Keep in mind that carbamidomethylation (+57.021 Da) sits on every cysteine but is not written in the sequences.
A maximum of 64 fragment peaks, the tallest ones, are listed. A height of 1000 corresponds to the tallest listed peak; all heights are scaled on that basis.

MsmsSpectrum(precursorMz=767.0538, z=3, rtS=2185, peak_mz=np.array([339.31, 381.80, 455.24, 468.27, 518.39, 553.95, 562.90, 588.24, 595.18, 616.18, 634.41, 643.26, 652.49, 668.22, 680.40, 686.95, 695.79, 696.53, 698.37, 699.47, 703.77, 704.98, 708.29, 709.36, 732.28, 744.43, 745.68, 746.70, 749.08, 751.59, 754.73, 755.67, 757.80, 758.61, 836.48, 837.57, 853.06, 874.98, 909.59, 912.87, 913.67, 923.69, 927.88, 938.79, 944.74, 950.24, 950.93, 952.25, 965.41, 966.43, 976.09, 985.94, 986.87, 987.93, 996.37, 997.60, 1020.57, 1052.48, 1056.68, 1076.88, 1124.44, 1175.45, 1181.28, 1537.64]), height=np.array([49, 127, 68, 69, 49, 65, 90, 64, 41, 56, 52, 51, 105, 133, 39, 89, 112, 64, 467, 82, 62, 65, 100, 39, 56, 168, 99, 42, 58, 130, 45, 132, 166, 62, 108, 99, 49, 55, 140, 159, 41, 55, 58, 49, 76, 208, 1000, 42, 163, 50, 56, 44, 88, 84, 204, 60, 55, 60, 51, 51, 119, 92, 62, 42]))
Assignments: 381.80: y7^2, 455.24: y8^2 +F, 996.37: y9 +S, 1124.44: y10 +Q, 562.90: y10^2, 668.22: y12^2 +PI, 732.28: y13^2 +E, 853.06: y15^2 +LQ, 595.18: b5, 708.29: b6 +L, 836.48: b7 +Q, 965.41: b8 +E, 1175.45: b10 +PI, 588.24: b10^2, 652.49: b11^2 +Q, 695.79: b12^2 +S, 1537.64: b13 +F, 1020.57: b18^2, 643.26: b11-H2O^2, 686.95: b12-H2O^2, 709.36: b6 isotope, 966.43: b8 isotope
Call: KGDFFLQEPIQSFPM(+15.99)GNSLK
Certainty: 99%
Not ruled out: -
PTMs: oxidation on M15
Explained intensity: 30%
Backbone bonds with an ion: 9 of 19
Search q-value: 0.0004
Protein: Homocysteine biosynthesis protein (FXB42_07400, A0A5D0WPP2)
Position in protein: 359-378
Neutral mass: 2298.140 Da
Order not fixed by the main ion series: K1-F5, P9-I10, P14-S18, L19-K20

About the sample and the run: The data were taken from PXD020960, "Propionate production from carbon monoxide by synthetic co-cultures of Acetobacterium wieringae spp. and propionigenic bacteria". The study covers Acetobacterium wieringae and Anaerotignum neopropionicum DSM 3847. Experimental condition: strain: Acetobacterium wieringae strain JM + Anaerotignum neopropionicum DSM 3847; material: cell pellet; treatment: carbon monoxide with 20 mM acetate; medium: basal medium with 1 mM formate, 0.1 g/L yeast extract, 20 mM acetate, CO/N2/CO2 (50:30:20) headspace; time: day 4; extract: SDS lysate, in-gel trypsin digest; fraction: gel slice 2. Protein cleavage by trypsin. Tandem mass spectra were obtained on LTQ Orbitrap by means of CID fragmentation. The fragment scans are low resolution (about ±0.5 m/z).